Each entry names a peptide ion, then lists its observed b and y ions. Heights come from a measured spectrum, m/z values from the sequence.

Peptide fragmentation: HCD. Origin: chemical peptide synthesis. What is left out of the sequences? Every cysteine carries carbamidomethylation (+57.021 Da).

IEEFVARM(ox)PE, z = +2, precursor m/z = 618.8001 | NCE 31
243.134|100.0 <b2>
245.113|56.0 <y2>
359.681|4.0 <y6++>
372.177|40.0 <b3>
392.149|7.0 <y3>
423.229|1.0 <b7++>
433.215|2.0 <y7++>
496.747|3.0 <b8++>
519.245|9.0 <b4>
548.250|22.0 <y4>
619.287|72.0 <y5>
718.355|46.0 <y6>
845.452|11.0 <b7>
865.424|41.0 <y7>
992.487|18.0 <b8>
994.466|56.0 <y8>
1123.509|18.0 <y9>

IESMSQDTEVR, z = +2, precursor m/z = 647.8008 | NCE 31
175.119|24.0 <y1>
243.134|52.0 <b2>
274.187|14.0 <y2>
330.166|30.0 <b3>
403.230|4.0 <y3>
417.701|2.0 <y7++>
504.278|17.0 <y4>
526.737|2.0 <y9++>
619.305|21.0 <y5>
747.363|19.0 <y6>
834.395|70.0 <y7>
965.436|20.0 <y8>
1052.468|100.0 <y9>
1181.510|23.0 <y10>

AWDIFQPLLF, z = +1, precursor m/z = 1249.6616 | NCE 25
258.124|8.0 <b2>
279.170|12.0 <y2>
373.151|58.0 <b3>
392.254|3.0 <y3>
486.235|43.0 <b4>
489.307|100.0 <y4>
617.366|26.0 <y5>
633.303|38.0 <b5>
761.362|66.0 <b6>
764.434|4.0 <y6>
858.414|8.0 <b7>
971.499|28.0 <b8>
992.545|1.0 <y8>
1084.583|34.0 <b9>

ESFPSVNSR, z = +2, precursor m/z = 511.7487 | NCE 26
217.082|7.0 <b2>
262.151|2.0 <y2>
330.177|75.0 <y6++>
364.150|2.0 <b3>
376.194|9.0 <y3>
403.711|22.0 <y7++>
475.262|7.0 <y4>
562.294|20.0 <y5>
659.347|100.0 <y6>
806.416|8.0 <y7>
893.448|2.0 <y8>

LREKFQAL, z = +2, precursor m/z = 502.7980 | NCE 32
132.102|100.0 <y1>
203.139|55.8 <y2>
264.169|3.2 <b4++>
270.192|21.1 <b2>
331.198|11.6 <y3>
337.703|27.4 <b5++>
399.235|42.1 <b3>
401.732|40.0 <b6++>
437.251|64.2 <b7++>
446.256|77.9 <y7++>
527.330|69.5 <b4>
674.398|69.5 <b5>
735.404|5.3 <y6>
802.457|76.9 <b6>
873.494|26.3 <b7>
891.505|15.8 <y7>

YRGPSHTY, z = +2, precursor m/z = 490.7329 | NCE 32
182.081|42.0 <y1>
283.129|52.0 <y2>
320.172|10.0 <b2>
349.672|83.0 <b6++>
377.193|50.0 <b3>
400.196|100.0 <b7++>
409.201|35.0 <y7++>
420.188|5.0 <y3>
561.278|62.0 <b5>
661.294|6.0 <y6>
698.337|65.0 <b6>
799.385|6.0 <b7>
817.395|5.0 <y7>

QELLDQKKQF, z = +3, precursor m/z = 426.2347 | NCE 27
166.086|47.2 <y1>
258.108|6.6 <b2>
275.671|3.3 <y4++>
294.145|5.5 <y2>
339.700|31.9 <y5++>
397.214|61.5 <y6++>
422.240|9.9 <y3>
453.756|100.0 <y7++>
484.277|3.3 <b4>
492.280|5.5 <b8++>
510.298|61.5 <y8++>
550.335|12.1 <y4>
556.309|18.7 <b9++>
574.819|9.9 <y9++>
599.304|5.5 <b5>
678.393|7.7 <y5>
793.420|18.7 <y6>
906.504|4.4 <y7>

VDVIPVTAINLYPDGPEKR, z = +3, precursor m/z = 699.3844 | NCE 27
175.119|2.0 <y1>
215.103|10.0 <b2>
303.214|2.0 <y2>
314.171|45.0 <b3>
399.709|1.0 <y7++>
427.255|6.0 <b4>
586.331|10.0 <y5>
686.865|1.0 <y12++>
737.388|7.0 <y13++>
786.923|2.0 <y14++>
798.410|16.0 <y7>
835.449|100.0 <y15++>
891.991|9.0 <y16++>
941.525|5.0 <y17++>
961.474|6.0 <y8>
999.039|3.0 <y18++>
1074.558|2.0 <y9>
1188.601|5.0 <y10>
1301.685|1.0 <y11>
1473.770|1.0 <y13>

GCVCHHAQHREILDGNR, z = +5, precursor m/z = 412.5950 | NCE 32
173.595|2.0 <y3++>
175.119|31.0 <y1>
218.059|38.0 <b2>
289.162|18.0 <y2>
317.128|2.0 <b3>
346.183|100.0 <y3>
376.142|1.0 <b6++>
413.218|17.0 <y10+++>
415.182|3.0 <b10+++>
458.196|49.0 <b11+++>
461.210|79.0 <y4>
482.583|8.0 <y12+++>
495.891|13.0 <b12+++>
528.270|9.0 <y13+++>
555.294|8.0 <y9++>
574.294|5.0 <y5>
581.613|14.0 <y14+++>
619.323|12.0 <y10++>
654.842|13.0 <y11++>
686.791|14.0 <b11++>
723.371|16.0 <y12++>
743.333|5.0 <b12++>